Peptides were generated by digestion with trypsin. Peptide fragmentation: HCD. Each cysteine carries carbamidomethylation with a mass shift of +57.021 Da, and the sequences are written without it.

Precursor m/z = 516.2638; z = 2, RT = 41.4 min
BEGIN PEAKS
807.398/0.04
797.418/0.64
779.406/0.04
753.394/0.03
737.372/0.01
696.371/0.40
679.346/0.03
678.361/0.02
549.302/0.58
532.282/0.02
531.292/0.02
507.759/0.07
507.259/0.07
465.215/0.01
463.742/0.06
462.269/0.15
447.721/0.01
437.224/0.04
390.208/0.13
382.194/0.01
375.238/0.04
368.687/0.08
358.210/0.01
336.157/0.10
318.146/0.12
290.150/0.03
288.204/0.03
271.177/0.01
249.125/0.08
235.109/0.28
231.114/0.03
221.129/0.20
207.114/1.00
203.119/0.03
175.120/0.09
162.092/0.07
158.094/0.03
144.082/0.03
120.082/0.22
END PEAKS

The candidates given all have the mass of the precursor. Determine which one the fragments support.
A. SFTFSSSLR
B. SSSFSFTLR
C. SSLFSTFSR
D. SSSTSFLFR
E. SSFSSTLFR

Answer: A

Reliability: very high
Fragment matches:
a2: 207.114
y7: 797.418
y5: 549.302
y6: 696.371
b2: 235.109
imm. F: 120.082
internal FT-CO: 221.129
y4: 462.269
y7-H2O^2: 390.208
b3-H2O: 318.146
b3: 336.157
y1: 175.120
internal FT: 249.125
precursor-H2O^2+i: 507.759
precursor-H2O^2: 507.259
y8-H2O^2: 463.742
y7-H2O: 779.406
y3: 375.238
internal FT-H2O: 231.114
y1-NH3: 158.094
y6-NH3: 679.346
y2: 288.204
y5-H2O: 531.292
y6-H2O: 678.361
y2-NH3: 271.177
b4-H2O: 465.215
y3-NH3: 358.210